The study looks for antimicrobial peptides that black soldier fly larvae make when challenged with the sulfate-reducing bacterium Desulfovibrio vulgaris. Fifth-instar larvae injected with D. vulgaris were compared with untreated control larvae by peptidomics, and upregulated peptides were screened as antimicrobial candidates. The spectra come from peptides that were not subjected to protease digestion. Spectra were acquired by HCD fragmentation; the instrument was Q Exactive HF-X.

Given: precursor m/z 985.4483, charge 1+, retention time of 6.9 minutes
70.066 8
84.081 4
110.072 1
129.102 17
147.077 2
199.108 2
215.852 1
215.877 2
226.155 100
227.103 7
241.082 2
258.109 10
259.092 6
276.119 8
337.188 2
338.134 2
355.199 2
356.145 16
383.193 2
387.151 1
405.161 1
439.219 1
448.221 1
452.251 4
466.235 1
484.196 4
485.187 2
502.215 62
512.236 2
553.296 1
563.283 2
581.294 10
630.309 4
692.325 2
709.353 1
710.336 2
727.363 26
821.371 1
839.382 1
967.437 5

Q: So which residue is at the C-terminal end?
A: Glutamine, written Q.

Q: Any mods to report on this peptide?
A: The answer is no.

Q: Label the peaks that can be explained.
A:
147.077 → y1
276.119 → y2
405.161 → y3
502.215 → y4
630.309 → y5
727.363 → y6
259.092 → b2
356.145 → b3
581.294 → b5
710.336 → b6
839.382 → b7
258.109 → y2-H2O
387.151 → y3-H2O
485.187 → y4-NH3
709.353 → y6-H2O
466.235 → b4-H2O
563.283 → b5-H2O
692.325 → b6-H2O
821.371 → b7-H2O
553.296 → a5
967.437 → parent-H2O
199.108 → int(EP-CO)
226.155 → int(PK)
227.103 → int(EP)
337.188 → int(EPK-H2O)
355.199 → int(EPK)
452.251 → int(EPKP)
70.066 → P immonium
84.081 → K-NH3 immonium

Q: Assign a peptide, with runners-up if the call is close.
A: EEPKPEEQ
Probability correct: 99%

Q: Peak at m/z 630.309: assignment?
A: m/z 630.309 is due to y5, that is, the last 5 residues (KPEEQ), charge 1+.

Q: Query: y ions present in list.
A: y1, y2, y3, y4, y5 and y6.

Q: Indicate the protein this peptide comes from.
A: Uncharacterized protein (HERILL_LOCUS12798, A0A7R8YZB4), residues 159 to 166.

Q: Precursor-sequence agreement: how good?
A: Compared with the calculated m/z (985.4473), the error amounts to +1.0 ppm.